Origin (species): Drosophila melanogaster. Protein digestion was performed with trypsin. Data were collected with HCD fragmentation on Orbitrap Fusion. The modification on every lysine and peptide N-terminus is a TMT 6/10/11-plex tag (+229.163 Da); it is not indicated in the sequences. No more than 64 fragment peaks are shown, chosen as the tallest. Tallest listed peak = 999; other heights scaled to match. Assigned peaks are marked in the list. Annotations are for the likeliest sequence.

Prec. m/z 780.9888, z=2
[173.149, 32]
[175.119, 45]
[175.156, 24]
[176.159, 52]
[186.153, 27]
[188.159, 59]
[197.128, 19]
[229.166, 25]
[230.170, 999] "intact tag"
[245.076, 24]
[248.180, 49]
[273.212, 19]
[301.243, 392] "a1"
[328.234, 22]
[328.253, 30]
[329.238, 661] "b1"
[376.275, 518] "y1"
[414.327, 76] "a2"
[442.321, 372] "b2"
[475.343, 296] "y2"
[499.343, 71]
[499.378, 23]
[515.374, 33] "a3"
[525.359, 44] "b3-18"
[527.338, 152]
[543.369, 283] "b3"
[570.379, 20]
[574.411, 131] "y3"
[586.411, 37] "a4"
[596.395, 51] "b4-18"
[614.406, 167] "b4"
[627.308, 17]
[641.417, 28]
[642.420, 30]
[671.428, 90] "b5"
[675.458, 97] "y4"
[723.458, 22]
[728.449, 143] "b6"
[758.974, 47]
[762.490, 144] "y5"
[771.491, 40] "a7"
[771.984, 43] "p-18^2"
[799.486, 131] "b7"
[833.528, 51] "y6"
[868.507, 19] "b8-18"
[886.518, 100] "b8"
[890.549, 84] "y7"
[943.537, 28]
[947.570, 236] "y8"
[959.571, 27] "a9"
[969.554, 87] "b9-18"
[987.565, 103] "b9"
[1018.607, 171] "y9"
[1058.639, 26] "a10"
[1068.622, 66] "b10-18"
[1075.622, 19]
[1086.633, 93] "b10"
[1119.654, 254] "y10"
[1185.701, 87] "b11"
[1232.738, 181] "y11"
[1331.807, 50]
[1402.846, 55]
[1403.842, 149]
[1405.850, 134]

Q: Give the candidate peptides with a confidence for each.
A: VITAGGASTVVK
Certainty: 99%

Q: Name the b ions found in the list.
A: b1, b2, b3, b4, b5, b6, b7, b8, b9, b10 and b11.